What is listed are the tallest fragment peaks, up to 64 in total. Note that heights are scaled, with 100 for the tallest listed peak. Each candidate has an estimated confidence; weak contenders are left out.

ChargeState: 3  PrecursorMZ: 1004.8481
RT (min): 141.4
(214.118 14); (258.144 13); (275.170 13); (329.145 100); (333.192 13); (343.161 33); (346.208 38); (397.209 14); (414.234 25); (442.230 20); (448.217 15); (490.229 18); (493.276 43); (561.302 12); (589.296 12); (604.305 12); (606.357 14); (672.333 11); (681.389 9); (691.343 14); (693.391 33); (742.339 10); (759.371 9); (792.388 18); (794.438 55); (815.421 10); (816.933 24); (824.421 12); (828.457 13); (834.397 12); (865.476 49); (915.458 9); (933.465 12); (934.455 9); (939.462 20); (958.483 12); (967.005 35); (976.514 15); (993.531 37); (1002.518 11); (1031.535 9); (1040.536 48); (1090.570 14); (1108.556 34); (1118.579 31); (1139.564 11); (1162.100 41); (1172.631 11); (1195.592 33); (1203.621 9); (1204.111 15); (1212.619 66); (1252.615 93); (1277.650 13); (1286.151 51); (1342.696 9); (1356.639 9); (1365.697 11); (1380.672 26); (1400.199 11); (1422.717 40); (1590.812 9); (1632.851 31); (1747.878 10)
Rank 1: VNDLFTSGVFGKDPLGLGSDQATSLFAQK - 99%
Chemical formula: C135H210N34O44 | Matched intensity: 87% | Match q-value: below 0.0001 | Source protein: ABC transporter substrate-binding protein (WMQ36_22655, A0ABV1DCP5) | Species: Enterocloster hominis
Fragment assignments:
* 214.118 = b2
* 258.144 = y2-NH3
* 275.170 = y2
* 329.145 = b3
* 333.192 = int. FGK
* 343.161 = int. NDL
* 346.208 = y3
* 414.234 = a4
* 442.230 = b4
* 448.217 = int. FGKD
* 490.229 = int. NDLF
* 493.276 = y4
* 561.302 = a5
* 589.296 = b5
* 606.357 = y5
* 672.333 = b6-H2O
* 693.391 = y6
* 759.371 = b7-H2O
* 794.438 = y7
* 815.421 = b16-H2O²⁺
* 816.933 = y16²⁺
* 824.421 = b16²⁺
* 834.397 = b8
* 865.476 = y8
* 915.458 = b9-H2O
* 933.465 = b9
* 958.483 = y19-NH3²⁺
* 967.005 = y19²⁺
* 976.514 = y9-NH3
* 993.531 = y9
* 1031.535 = y20-H2O²⁺
* 1040.536 = y20²⁺
* 1108.556 = y10
* 1118.579 = y22²⁺
* 1162.100 = y23²⁺
* 1195.592 = y11
* 1203.621 = y24-H2O²⁺
* 1212.619 = y24²⁺
* 1252.615 = y12
* 1277.650 = y25-NH3²⁺
* 1286.151 = y25²⁺
* 1342.696 = y26²⁺
* 1365.697 = y13
* 1380.672 = b13
* 1400.199 = y27²⁺
* 1422.717 = y14
* 1590.812 = b15
* 1632.851 = y16
* 1747.878 = y17

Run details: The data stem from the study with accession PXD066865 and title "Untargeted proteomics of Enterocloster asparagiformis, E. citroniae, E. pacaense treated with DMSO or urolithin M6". Recorded for this sample: material: cell lysate; treatment: vehicle (DMSO); time: 4 h. Proteins were cut into peptides with trypsin. The spectra were recorded on Orbitrap Fusion.